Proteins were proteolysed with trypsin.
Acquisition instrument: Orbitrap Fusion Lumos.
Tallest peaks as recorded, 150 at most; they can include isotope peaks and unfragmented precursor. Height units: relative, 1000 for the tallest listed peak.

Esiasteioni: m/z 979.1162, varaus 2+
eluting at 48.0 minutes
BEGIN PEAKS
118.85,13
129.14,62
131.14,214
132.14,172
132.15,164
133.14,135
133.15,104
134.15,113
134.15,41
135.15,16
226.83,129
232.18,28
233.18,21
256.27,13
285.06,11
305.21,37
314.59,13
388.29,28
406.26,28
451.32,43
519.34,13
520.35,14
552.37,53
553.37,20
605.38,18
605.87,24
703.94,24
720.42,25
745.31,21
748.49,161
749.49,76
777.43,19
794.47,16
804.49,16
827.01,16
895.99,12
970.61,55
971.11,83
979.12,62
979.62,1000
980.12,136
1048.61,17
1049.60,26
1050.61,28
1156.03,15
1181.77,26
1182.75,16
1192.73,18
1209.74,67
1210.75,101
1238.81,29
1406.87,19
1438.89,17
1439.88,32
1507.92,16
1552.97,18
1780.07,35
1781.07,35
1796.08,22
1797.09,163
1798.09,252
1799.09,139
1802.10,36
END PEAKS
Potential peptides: {"[TMTpro]-TLSNGK[TMTpro]PVTK[TMTpro]": "firm"}
Modified residues: a TMTpro tag on the N-terminus, a TMTpro tag on K6 and a TMTpro tag on K10 | Chemical formula: C69[13C]21H156N16[15N]6O24 | Calculated monoisotopic mass: 1956.2189 Da | Mass error: -0.6 ppm | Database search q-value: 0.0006 | Measured neutral mass: 1956.218 Da | Order not shown by the fragments: S3-N4, P7-V8
Annotation: 131.14 = reporter ion, 132.14 = reporter ion, 132.15 = reporter ion, 748.49 = y4, 133.14 = reporter ion, 134.15 = reporter ion, 133.15 = reporter ion, 749.49 = y4 M+1, 1209.74 = b6, 979.12 = precursor^2, 129.14 = reporter ion, 552.37 = y2, 451.32 = y1, 134.15 = reporter ion, 305.21 = tag ion, 406.26 = b1, 720.42 = b4, 605.87 = b6^2 M+1, 553.37 = y2 M+1, 777.43 = b5, 605.38 = b6^2, 1438.89 = y8, 135.15 = reporter ion, 519.34 = b2